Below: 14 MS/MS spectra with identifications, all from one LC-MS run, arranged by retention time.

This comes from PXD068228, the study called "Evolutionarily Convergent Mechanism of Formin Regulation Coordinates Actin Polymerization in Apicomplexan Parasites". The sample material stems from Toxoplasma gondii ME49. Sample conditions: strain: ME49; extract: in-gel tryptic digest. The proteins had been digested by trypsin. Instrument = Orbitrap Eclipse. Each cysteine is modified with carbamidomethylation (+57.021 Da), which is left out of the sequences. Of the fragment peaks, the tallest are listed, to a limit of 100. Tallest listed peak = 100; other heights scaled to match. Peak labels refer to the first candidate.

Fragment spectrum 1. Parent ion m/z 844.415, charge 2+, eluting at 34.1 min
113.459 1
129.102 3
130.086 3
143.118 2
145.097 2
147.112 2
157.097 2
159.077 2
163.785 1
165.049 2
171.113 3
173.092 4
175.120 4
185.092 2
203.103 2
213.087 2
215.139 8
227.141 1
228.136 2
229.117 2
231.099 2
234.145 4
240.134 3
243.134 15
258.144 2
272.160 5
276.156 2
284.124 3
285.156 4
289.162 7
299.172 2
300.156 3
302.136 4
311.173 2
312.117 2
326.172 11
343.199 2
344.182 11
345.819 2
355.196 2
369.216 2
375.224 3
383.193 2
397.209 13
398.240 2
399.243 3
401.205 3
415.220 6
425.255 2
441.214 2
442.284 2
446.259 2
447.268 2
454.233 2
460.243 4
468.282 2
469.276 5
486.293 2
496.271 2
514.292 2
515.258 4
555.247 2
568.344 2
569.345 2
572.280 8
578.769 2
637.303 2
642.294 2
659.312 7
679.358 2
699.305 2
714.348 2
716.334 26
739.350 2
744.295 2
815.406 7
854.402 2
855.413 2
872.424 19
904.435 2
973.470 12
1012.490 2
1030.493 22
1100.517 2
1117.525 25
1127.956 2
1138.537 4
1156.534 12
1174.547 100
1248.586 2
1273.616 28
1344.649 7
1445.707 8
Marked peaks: {"y1 +R": 175.12, "y2 +N": 289.16, "y4 +PE": 515.26, "y5 +G": 572.28, "y6 +S": 659.31, "y7 +G": 716.33, "y8 +V": 815.41, "y9 +G": 872.42, "y10 +T": 973.47, "y11 +G": 1030.49, "y12 +S": 1117.53, "y13 +G": 1174.55, "y14 +V": 1273.62, "y15 +A": 1344.65, "y16 +T": 1445.71, "b2 +LE": 243.13, "b3 +T": 344.18, "b4 +A": 415.22, "b5 +V": 514.29, "y7-NH3": 699.31, "y11-H2O": 1012.49, "y13-H2O": 1156.53, "y13-H2O++": 578.77, "y16-H2O++": 714.35, "b3-H2O": 326.17, "b4-H2O": 397.21, "a2": 215.14, "a5": 486.29, "int(VG-CO)": 129.10, "int(AV-CO)": 143.12, "int(TA-CO)": 145.10, "int(VG)": 157.10, "int(GT)": 159.08, "int(AV)": 171.11, "int(TA)": 173.09, "int(ET-CO)": 203.10, "int(ET-H2O)": 213.09, "int(AVG)": 228.14, "int(ET)": 231.10, "int(TGV-H2O)": 240.13, "int(TGV)": 258.14, "int(TAV)": 272.16, "int(GPE)": 284.12, "int(ETA)": 302.14, "int(ETAV)": 401.21}
Candidate: LETAVGSGTGVGSGPENR
ID confidence: high

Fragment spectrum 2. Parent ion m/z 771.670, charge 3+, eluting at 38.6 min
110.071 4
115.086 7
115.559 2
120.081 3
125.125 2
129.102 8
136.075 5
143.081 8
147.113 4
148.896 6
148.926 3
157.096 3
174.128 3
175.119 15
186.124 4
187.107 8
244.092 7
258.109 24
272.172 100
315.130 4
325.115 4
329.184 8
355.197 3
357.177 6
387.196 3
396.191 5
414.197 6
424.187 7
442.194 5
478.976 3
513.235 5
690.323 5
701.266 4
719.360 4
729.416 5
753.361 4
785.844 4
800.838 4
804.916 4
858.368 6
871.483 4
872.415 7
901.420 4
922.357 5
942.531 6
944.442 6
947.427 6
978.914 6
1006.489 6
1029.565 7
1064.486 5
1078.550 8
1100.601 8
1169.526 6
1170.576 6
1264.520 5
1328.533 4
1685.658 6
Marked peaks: {"y1 +R": 175.12, "y2 +P": 272.17, "y3 +D": 387.20, "y8": 922.36, "y14++": 800.84, "y18++": 978.91, "b2 +AA": 143.08, "b3 +D": 258.11, "b4 +V": 357.18, "b5 +G": 414.20, "y6-NH3": 701.27, "b5-H2O": 396.19, "a2": 115.09, "a4": 329.18, "int(VG-CO)": 129.10, "int(VG)": 157.10, "int(GK)": 186.12, "int(NE)": 244.09, "imm(Y)": 136.08}
Candidate: AADVGADLSGKNEYGM[Oxidation]SEDDPR
ID confidence: fairly high

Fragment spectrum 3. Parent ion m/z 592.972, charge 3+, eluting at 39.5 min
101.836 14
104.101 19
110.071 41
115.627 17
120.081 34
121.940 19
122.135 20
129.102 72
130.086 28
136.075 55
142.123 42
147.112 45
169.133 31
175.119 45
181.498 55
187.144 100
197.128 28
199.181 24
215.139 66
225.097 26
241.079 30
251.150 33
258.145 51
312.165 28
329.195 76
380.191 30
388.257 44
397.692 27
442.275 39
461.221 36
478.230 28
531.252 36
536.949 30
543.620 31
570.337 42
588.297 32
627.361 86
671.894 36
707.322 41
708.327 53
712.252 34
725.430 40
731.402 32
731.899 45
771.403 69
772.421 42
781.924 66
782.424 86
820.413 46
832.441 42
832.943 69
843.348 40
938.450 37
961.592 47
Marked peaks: {"y1 +R": 175.12, "y3 +PG": 329.20, "y4 +L": 442.28, "y6 +GA": 570.34, "y7 +G": 627.36, "y9 +GS": 771.40, "y3-NH3": 312.17}
Candidate: SAPPGAVGPGGSAGSGGALPGR
ID confidence: fairly high

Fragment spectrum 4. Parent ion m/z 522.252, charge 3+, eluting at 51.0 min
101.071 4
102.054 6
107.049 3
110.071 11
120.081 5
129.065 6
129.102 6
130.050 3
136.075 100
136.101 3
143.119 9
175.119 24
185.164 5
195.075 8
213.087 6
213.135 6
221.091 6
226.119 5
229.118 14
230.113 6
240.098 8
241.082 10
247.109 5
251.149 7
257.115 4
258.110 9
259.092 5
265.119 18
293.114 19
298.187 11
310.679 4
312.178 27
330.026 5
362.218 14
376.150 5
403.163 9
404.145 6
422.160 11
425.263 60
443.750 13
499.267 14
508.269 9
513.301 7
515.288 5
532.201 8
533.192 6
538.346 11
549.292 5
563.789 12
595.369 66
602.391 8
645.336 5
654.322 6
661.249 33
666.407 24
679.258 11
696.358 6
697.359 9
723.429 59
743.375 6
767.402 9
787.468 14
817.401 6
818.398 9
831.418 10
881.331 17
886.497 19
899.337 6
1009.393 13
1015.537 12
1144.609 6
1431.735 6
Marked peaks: {"y1 +R": 175.12, "y2 +H": 312.18, "y3 +L": 425.26, "y3++": 213.14, "y4 +I": 538.35, "y5 +G": 595.37, "y5++": 298.19, "y6 +A": 666.41, "y7 +G": 723.43, "y7++": 362.22, "y8 +Y": 886.50, "y8++": 443.75, "y9 +E": 1015.54, "y9++": 508.27, "y11++ +YE": 654.32, "b2 +QE": 258.11, "b5 +YEE": 679.26, "b7 +YG": 899.34, "y9-H2O++": 499.27, "y10-H2O++": 563.79, "b2-H2O": 240.10, "b2-NH3": 241.08, "b3-H2O": 403.16, "b3-NH3": 404.15, "b4-H2O": 532.20, "b4-NH3": 533.19, "b5-H2O": 661.25, "b7-H2O": 881.33, "b9-H2O": 1009.39, "a1": 101.07, "a2": 230.11, "int(GA)": 129.07, "int(YG)": 221.09, "int(LH)": 251.15, "int(EE)": 259.09, "int(EY-CO)": 265.12, "int(EY)": 293.11, "int(EYE)": 422.16, "imm(E)": 102.05, "imm(H)": 110.07, "imm(Y)": 136.08}
Candidate: QEYEEYGAGILHR
ID confidence: high

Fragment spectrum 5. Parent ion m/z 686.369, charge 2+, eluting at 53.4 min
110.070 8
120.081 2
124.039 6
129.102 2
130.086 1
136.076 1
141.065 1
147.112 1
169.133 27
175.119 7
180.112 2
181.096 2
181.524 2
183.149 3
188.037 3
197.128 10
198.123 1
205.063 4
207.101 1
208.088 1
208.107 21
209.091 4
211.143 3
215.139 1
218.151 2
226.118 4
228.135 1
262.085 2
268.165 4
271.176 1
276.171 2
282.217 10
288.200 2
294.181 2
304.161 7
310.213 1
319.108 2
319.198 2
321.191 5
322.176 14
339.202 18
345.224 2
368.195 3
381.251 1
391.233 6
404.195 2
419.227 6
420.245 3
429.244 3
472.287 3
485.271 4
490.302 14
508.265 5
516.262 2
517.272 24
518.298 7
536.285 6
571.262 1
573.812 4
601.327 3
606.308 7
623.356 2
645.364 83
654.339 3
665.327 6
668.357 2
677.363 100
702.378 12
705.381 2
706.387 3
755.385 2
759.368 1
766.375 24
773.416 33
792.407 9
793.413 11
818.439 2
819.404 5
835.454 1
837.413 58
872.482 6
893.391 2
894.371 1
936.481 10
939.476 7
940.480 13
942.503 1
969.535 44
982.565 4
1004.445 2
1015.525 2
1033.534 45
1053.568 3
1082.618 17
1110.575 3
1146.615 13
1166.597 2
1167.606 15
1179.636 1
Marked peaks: {"y1 +R": 175.12, "y2 +L": 288.20, "y4 +TM[Oxidation]": 536.29, "y5 +E": 665.33, "y6 +T": 766.38, "y7 +A": 837.41, "y8 +V": 936.48, "y9 +P": 1033.53, "y9++": 517.27, "y10 +L": 1146.62, "y10++": 573.81, "b2 +QP": 226.12, "b3 +L": 339.20, "y2-NH3": 271.18, "y4-CH4SO": 472.29, "y5-CH4SO": 601.33, "y6-CH4SO": 702.38, "y7-CH4SO": 773.42, "y7-H2O": 819.40, "y8-CH4SO": 872.48, "y9-CH4SO": 969.54, "y9-H2O": 1015.53, "y9-CH4SO++": 485.27, "y9-H2O++": 508.27, "y10-CH4SO": 1082.62, "b2-H2O": 208.11, "b2-NH3": 209.09, "b3-H2O": 321.19, "b3-NH3": 322.18, "b4-NH3": 419.23, "b5-NH3": 518.30, "b8-H2O": 818.44, "a2": 198.12, "precursor-H2O++": 677.36, "int(PV-CO)": 169.13, "int(PL-CO)": 183.15, "int(PV)": 197.13, "int(PL)": 211.14, "int(PVA)": 268.17, "int(LPV)": 310.21, "int(LPVA)": 381.25}
Candidate: QPLPVATETM[Oxidation]LR
ID confidence: high

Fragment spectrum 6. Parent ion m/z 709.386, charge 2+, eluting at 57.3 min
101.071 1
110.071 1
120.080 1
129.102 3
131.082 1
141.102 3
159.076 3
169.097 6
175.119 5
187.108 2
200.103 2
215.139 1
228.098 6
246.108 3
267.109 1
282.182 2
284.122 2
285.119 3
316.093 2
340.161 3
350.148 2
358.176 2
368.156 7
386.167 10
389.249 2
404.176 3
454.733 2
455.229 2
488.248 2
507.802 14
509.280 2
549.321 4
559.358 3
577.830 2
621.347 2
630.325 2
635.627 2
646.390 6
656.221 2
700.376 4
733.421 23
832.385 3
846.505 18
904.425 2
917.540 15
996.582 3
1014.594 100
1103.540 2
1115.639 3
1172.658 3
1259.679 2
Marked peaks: {"y1 +R": 175.12, "y3 +LT": 389.25, "y5 +GI": 559.36, "y6 +S": 646.39, "y7 +S": 733.42, "y8 +L": 846.51, "y9 +A": 917.54, "y10 +P": 1014.59, "y10++": 507.80, "y11 +T": 1115.64, "y12 +G": 1172.66, "y13 +S": 1259.68, "b2 +GT": 159.08, "b3 +S": 246.11, "b5 +GT": 404.18, "y10-H2O": 996.58, "y11-H2O++": 549.32, "y12-H2O++": 577.83, "y13-H2O++": 621.35, "b3-H2O": 228.10, "b4-H2O": 285.12, "b5-H2O": 386.17, "a2": 131.08, "precursor-H2O++": 700.38, "int(PA-CO)": 141.10, "int(PA)": 169.10, "int(LT)": 215.14, "int(PAL)": 282.18}
Candidate: GTSGTPALSSGILTR
ID confidence: high

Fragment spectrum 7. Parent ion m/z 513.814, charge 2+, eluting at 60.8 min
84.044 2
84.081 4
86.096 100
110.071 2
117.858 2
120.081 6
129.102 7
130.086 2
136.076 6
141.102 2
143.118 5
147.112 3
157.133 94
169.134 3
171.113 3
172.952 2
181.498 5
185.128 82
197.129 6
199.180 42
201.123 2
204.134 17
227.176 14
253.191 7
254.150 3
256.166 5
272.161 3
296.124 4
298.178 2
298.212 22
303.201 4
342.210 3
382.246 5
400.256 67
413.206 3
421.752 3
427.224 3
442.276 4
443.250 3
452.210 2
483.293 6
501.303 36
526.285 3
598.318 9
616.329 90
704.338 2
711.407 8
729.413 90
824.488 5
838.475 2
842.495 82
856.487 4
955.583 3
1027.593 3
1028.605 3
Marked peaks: {"y1 +K": 147.11, "y2 +G": 204.13, "y3 +V": 303.20, "y4 +P": 400.26, "y5 +T": 501.30, "y6 +D": 616.33, "y7 +I": 729.41, "y8 +L": 842.50, "y8++": 421.75, "y9 +L": 955.58, "b2 +AL": 185.13, "b3 +L": 298.21, "y1-H2O": 129.10, "y1-NH3": 130.09, "y4-H2O": 382.25, "y5-H2O": 483.29, "y6-H2O": 598.32, "y7-H2O": 711.41, "y8-H2O": 824.49, "a2": 157.13, "int(PV-CO)": 169.13, "int(PV)": 197.13, "int(LL-CO)": 199.18, "int(LL)": 227.18, "int(PVG)": 254.15, "int(TPV)": 298.18, "int(DTPV)": 413.21, "int(LIDT)": 443.25, "imm(K-NH3)": 84.08, "imm(L/I)": 86.10}
Candidate: ALLIDTPVGK
ID confidence: high

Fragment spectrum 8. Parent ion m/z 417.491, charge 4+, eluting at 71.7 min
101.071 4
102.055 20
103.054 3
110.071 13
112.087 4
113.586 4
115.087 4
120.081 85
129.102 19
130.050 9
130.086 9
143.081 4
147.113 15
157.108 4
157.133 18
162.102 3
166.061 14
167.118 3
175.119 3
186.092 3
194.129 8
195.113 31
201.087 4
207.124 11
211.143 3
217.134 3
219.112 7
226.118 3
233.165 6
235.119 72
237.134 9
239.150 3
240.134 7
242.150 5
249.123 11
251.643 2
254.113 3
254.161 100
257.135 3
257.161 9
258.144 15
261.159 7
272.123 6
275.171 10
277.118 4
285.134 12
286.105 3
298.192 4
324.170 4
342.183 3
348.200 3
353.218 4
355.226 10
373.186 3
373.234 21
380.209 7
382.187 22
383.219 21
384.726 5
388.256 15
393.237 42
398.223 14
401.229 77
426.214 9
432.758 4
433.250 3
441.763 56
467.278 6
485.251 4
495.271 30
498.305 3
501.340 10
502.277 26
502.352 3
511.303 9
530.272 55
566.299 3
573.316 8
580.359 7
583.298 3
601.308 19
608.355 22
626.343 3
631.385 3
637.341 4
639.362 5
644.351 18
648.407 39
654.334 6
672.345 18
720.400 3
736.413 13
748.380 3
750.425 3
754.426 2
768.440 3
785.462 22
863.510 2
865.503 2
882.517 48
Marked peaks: {"y1 +K": 147.11, "y2 +Q": 275.17, "y3 +L": 388.26, "y4 +I": 501.34, "y5 +F": 648.41, "y6 +H": 785.46, "y6++": 393.24, "y7 +P": 882.52, "y7++": 441.76, "y8++ +I": 498.31, "b2 +RP": 254.16, "b3 +F": 401.23, "b4 +E": 530.27, "b5 +A": 601.31, "b6 +A": 672.35, "y1-H2O": 129.10, "y1-NH3": 130.09, "y2-H2O": 257.16, "y2-NH3": 258.14, "y5-NH3": 631.39, "y6-NH3": 768.44, "y6-NH3++": 384.73, "y7-NH3++": 433.25, "b2-NH3": 237.13, "b3-H2O": 383.22, "b5-H2O": 583.30, "b6-H2O": 654.33, "a3": 373.23, "a4": 502.28, "a5": 573.32, "a6": 644.35, "int(AA-CO)": 115.09, "int(AA)": 143.08, "int(EA)": 201.09, "int(PH-CO)": 207.12, "int(IP)": 211.14, "int(FI-CO)": 233.17, "int(PH)": 235.12, "int(LQ)": 242.15, "int(FE-CO)": 249.12, "int(EAA-H2O)": 254.11, "int(FI)": 261.16, "int(EAA)": 272.12, "int(FE)": 277.12, "int(HF)": 285.13, "int(IPH)": 348.20, "int(AAIP)": 353.22, "int(PHF)": 382.19, "int(IPHF)": 495.27, "int(HFIL)": 511.30, "int(PHFIL)": 608.36, "int(PHFILQ)": 736.41, "imm(Q)": 101.07, "imm(E)": 102.06, "imm(H)": 110.07, "imm(R-NH3)": 112.09, "imm(F)": 120.08}
Candidate: RPFEAAIPHFILQK
ID confidence: high

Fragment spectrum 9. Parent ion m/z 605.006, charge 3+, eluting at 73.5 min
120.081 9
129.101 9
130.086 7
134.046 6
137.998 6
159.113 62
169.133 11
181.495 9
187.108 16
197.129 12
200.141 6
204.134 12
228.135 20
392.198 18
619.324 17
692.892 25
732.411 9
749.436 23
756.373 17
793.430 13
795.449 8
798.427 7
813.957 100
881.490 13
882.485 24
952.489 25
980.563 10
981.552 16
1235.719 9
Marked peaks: {"y2 +GK": 204.13, "y4 +GM": 392.20, "y7 +GAV": 619.32, "y8 +L": 732.41, "y14++": 692.89, "y15++ +L": 749.44, "y16++ +E": 813.96, "b2 +SV": 187.11, "y1-H2O": 129.10, "y1-NH3": 130.09, "a2": 159.11, "int(GAV)": 228.14}
Candidate: SVELTRPQAVLGAVGMGK
ID confidence: fairly high

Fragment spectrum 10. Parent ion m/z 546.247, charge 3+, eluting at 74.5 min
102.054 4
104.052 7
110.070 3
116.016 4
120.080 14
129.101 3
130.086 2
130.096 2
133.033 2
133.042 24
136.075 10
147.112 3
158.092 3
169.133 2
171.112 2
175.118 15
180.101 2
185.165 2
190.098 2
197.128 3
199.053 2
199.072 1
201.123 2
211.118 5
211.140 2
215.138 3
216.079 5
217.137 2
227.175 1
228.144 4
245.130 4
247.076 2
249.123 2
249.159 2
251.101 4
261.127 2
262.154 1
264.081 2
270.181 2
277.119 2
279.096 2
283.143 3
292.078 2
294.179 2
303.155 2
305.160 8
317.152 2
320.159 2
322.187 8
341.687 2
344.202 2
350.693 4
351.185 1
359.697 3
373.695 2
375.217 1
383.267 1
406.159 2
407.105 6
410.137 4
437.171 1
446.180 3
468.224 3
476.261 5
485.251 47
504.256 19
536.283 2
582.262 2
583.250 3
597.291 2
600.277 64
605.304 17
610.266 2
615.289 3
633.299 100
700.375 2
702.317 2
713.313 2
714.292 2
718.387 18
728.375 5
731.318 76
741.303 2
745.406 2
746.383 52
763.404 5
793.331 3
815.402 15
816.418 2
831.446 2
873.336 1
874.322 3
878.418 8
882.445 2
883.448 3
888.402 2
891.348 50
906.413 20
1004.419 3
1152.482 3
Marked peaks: {"y1 +R": 175.12, "y2 +F": 322.19, "y3 +Y": 485.25, "y4 +D": 600.28, "y5 +M": 731.32, "y6 +C": 891.35, "y6++": 446.18, "b2 +AR": 228.14, "b3 +F": 375.22, "b4 +E": 504.26, "b5 +E": 633.30, "b5++": 317.15, "b6 +L": 746.38, "b6++": 373.70, "b7 +C": 906.41, "b9 +MD": 1152.48, "y1-NH3": 158.09, "y2-NH3": 305.16, "y3-NH3": 468.22, "y4-H2O": 582.26, "y4-NH3": 583.25, "y5-H2O": 713.31, "y5-NH3": 714.29, "y6-H2O": 873.34, "y6-NH3": 874.32, "y6-H2O++": 437.17, "b2-NH3": 211.12, "b5-H2O": 615.29, "b6-H2O": 728.38, "b7-H2O": 888.40, "a4": 476.26, "a5": 605.30, "a6": 718.39, "a7": 878.42, "int(MD)": 247.08, "int(FE-CO)": 249.12, "int(DY-CO)": 251.10, "int(CM-CO)": 264.08, "int(FE)": 277.12, "int(DY)": 279.10, "int(CM)": 292.08, "int(FEE)": 406.16, "int(CMD)": 407.11, "int(MDY)": 410.14, "imm(E)": 102.05, "imm(M)": 104.05, "imm(F)": 120.08, "imm(C(cam))": 133.04, "imm(Y)": 136.08}
Candidate: ARFEELCMDYFR
ID confidence: high

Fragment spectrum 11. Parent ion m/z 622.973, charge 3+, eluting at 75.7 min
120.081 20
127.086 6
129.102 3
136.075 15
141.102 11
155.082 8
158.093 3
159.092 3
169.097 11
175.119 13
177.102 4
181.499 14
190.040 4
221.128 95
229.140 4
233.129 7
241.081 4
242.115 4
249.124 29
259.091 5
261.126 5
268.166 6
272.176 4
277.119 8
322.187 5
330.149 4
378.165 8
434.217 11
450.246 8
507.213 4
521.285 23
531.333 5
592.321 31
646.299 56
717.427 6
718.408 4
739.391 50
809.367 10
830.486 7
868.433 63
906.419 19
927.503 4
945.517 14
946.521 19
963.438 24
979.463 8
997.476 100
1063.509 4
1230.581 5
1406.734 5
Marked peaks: {"y1 +R": 175.12, "y3 +CV": 434.22, "y5 +PD": 646.30, "y6 +Y": 809.37, "y7 +P": 906.42, "y8 +G": 963.44, "y11 +PAV": 1230.58, "y1-NH3": 158.09, "b3-H2O": 242.12, "int(PAV)": 268.17, "imm(Y)": 136.08}
Candidate: ASTYTLPAVGPYPDCVR
ID confidence: fairly high
Apparently also in the isolation window: TFEEFAAQFR [z=2] - b2 249.12, y2 322.19, b3 378.17, y3 450.25, b4 507.21, y4 521.29, y5 592.32, y6 739.39, y7 868.43, y8 997.48

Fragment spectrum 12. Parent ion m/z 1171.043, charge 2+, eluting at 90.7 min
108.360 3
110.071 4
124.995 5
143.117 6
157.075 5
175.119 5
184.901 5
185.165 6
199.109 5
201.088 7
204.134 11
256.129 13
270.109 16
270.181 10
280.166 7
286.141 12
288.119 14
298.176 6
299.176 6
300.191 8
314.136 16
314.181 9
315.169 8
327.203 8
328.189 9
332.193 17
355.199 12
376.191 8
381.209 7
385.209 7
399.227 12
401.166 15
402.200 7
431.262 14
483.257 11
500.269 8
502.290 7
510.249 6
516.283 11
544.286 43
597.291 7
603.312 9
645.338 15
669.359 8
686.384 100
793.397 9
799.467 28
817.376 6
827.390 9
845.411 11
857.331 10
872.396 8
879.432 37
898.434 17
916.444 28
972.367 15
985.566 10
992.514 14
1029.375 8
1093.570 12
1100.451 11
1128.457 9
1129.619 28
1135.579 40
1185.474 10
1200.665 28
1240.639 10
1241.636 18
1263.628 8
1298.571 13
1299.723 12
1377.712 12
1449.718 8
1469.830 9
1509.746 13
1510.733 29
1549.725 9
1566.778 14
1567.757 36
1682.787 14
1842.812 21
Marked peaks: {"y1 +R": 175.12, "y4 +GGS": 376.19, "y6 +PA": 544.29, "y7 +T": 645.34, "y9 +SF": 879.43, "y10 +I": 992.51, "y11 +T": 1093.57, "y12 +F": 1240.64, "y15 +PGD": 1509.75, "y16 +G": 1566.78, "b2 +AE": 201.09, "b3 +S": 288.12, "b5 +LV": 500.27, "y16-NH3": 1549.73, "b3-H2O": 270.11, "int(SLV)": 300.19}
Candidate: AESLVCDGPGDFTISFTPAGGSR
ID confidence: high

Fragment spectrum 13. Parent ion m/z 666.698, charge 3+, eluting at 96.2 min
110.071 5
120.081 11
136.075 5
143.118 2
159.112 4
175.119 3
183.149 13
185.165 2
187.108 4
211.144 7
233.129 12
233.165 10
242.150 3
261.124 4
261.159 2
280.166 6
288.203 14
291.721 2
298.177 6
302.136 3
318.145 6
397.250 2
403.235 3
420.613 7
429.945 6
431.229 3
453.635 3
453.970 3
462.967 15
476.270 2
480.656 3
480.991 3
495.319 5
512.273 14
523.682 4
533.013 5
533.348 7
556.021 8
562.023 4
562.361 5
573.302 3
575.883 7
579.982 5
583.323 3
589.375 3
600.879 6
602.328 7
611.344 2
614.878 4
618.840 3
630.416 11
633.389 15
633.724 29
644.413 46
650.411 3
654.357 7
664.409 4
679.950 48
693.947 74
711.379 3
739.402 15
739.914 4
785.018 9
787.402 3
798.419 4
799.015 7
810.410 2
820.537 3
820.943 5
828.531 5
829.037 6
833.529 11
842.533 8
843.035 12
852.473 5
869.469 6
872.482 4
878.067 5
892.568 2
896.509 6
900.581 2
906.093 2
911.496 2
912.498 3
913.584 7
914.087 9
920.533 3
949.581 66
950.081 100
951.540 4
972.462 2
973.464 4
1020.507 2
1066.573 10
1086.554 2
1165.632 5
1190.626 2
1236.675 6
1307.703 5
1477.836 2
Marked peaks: {"y1 +R": 175.12, "y2 +L": 288.20, "y3 +D": 403.24, "y5 +AQ": 602.33, "y7 +LH": 852.47, "y8 +V": 951.54, "y8++": 476.27, "y9 +D": 1066.57, "y10 +V": 1165.63, "y10++": 583.32, "y11 +A": 1236.68, "y11++": 618.84, "y12 +A": 1307.70, "y12++": 654.36, "y14 +GL": 1477.84, "y14++": 739.40, "y15++ +Y": 820.94, "y16++ +P": 869.47, "y16+++": 579.98, "b2 +FL": 261.16, "b15++": 798.42, "b17++ +DL": 912.50, "a2": 233.17, "imm(H)": 110.07, "imm(F)": 120.08, "imm(Y)": 136.08}
Candidate: FLPYGLAAVDVLHAQDLR
ID confidence: high

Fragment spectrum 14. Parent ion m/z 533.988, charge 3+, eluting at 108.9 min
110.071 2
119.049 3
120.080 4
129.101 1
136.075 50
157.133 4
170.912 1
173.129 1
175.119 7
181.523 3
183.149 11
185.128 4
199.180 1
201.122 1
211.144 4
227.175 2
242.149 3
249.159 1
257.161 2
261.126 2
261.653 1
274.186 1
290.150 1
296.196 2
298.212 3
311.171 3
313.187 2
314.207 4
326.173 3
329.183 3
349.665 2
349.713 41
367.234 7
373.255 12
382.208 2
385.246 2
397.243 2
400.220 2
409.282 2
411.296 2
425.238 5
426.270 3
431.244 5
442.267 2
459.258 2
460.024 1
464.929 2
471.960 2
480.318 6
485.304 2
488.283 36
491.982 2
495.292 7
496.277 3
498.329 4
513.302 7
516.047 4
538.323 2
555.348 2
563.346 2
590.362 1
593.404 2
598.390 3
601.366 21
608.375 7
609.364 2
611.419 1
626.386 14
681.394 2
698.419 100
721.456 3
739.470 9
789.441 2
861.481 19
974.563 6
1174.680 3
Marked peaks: {"y1 +R": 175.12, "y2 +V": 274.19, "y3 +V": 373.26, "y4 +D": 488.28, "y5 +I": 601.37, "y6 +P": 698.42, "y6++": 349.71, "y7 +Y": 861.48, "y7++": 431.24, "y8 +L": 974.56, "y10 +SL": 1174.68, "b2 +LA": 185.13, "b3 +I": 298.21, "b4 +Q": 426.27, "b5 +S": 513.30, "b6 +L": 626.39, "b7 +L": 739.47, "y2-NH3": 257.16, "y6-NH3": 681.39, "b5-H2O": 495.29, "b5-NH3": 496.28, "b6-H2O": 608.38, "b6-NH3": 609.36, "b7-H2O": 721.46, "a2": 157.13, "a5": 485.30, "a6": 598.39, "int(SL-CO)": 173.13, "int(PI-CO)": 183.15, "int(LL-CO)": 199.18, "int(SL)": 201.12, "int(PI)": 211.14, "int(LL)": 227.18, "int(IQ)": 242.15, "int(SLL-H2O)": 296.20, "int(IQS-H2O)": 311.17, "int(AIQ)": 313.19, "int(SLL)": 314.21, "int(PID)": 326.17, "int(IQS)": 329.18, "int(AIQS)": 400.22, "int(PIDV)": 425.24, "int(IQSL)": 442.27, "imm(Y)": 136.08}
Candidate: LAIQSLLYPIDVVR
ID confidence: high